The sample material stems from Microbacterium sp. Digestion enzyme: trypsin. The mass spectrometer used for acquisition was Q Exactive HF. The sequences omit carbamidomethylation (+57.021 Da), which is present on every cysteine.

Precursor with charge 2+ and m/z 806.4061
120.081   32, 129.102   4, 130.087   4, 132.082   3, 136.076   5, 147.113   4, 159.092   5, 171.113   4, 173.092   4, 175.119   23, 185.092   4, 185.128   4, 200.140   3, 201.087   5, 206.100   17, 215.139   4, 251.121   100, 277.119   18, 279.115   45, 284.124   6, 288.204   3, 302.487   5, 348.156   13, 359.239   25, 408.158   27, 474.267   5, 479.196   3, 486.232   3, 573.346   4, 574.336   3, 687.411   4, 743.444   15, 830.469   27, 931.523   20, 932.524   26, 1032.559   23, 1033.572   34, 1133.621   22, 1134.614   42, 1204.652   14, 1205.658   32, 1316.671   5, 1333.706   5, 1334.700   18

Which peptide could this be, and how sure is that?
1. MFEATTTSGLVDALR	0.99

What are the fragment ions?
y1 (175.119), y2 (288.204), y3 (359.239), y4 (474.267), y5 (573.346), y7 (743.444), y8 (830.469), y9 (931.523), y10 (1032.559), y11 (1133.621), y12 (1204.652), y13 (1333.706), b2 (279.115), b3 (408.158), b4 (479.196), y13-NH3 (1316.671), a2 (251.121), internal GL (171.113), internal AT (173.092), internal AL (185.128), internal EA (201.087), internal FE (277.119), internal FEA (348.156), immonium F (120.081)

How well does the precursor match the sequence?
Taking 806.4060 as the calculated m/z, the error equals +0.1 ppm.